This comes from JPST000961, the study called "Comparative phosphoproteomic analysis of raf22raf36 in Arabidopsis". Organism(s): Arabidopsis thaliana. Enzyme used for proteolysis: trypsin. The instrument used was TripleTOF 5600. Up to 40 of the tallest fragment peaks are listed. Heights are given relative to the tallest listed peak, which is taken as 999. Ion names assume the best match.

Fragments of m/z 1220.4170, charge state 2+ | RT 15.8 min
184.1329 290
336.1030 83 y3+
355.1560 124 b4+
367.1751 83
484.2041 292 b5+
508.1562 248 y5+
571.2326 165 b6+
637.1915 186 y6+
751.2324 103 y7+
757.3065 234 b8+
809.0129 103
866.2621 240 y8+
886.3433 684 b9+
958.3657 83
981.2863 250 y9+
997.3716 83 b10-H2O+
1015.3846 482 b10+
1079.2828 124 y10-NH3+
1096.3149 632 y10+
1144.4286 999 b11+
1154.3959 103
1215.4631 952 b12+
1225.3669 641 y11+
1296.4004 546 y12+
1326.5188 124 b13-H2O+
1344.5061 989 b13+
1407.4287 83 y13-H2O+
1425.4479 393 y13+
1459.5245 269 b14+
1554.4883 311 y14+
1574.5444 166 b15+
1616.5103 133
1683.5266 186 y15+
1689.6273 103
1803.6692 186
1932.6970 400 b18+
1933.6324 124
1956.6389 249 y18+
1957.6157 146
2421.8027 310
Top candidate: DAPAESDAEEEAEDDDNEGDDSD (confidence 99%)
PTMs: none
Formula: C91H130N24O55
Theoretical neutral mass: 2438.8113 Da
Matched intensity: 86%
Order taken from the database: D1-A4, D7-A8, G19-D20, D21-D23